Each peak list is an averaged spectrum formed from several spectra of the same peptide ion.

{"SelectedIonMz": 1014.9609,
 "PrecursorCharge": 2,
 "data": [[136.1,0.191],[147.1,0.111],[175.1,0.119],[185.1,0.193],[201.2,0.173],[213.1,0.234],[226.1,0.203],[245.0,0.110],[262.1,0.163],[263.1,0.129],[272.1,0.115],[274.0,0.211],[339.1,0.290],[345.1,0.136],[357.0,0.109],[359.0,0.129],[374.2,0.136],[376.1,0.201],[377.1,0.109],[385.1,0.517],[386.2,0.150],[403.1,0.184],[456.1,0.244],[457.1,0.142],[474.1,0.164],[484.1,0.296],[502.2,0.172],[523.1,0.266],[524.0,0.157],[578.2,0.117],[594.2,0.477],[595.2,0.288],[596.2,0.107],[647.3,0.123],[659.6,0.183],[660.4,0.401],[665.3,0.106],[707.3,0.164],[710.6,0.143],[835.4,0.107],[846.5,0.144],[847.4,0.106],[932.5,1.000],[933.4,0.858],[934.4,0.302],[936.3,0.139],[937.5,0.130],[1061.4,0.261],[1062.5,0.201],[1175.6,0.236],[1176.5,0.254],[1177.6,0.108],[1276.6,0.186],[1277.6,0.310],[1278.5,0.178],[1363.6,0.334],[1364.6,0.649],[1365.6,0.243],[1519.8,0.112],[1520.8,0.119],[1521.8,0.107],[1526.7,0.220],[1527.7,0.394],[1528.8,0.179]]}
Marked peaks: Y immonium (136.1), y1 (175.1), b2-H2O (213.1), y2-NH3 (245.0), y2 (262.1), y3-NH3 (359.0), y3 (376.1), b4-H2O (385.1), b4-H2O isotope (386.2), b4 (403.1), a5 (474.1), b5-H2O (484.1), b5 (502.2), y4 (523.1), y5 (594.2), b6-H2O (647.3), b6 (665.3), y6 (707.3), y7 (835.4), y8 (932.5), y9 (1061.4), y9 isotope (1062.5), y10 (1176.5), y10 isotope (1177.6), y11 (1277.6), y11 isotope (1278.5), y12 (1364.6), y12 isotope (1365.6), y13 (1527.7), y13 isotope (1528.8)
Candidate peptides:
- ETGDVYSTN(+0.98)EPQIAFNSR	95%
Modified residues: deamidation on N9
Formula: C86H129N23O34
Calculated monoisotopic mass: 2027.9072 Da
Explained intensity: 53%
Bond coverage: 14 of 17

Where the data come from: Taxonomy: Zea mays. Fragmentation technique: HCD. Low-resolution MS/MS; allow 0.5 m/z on fragment masses.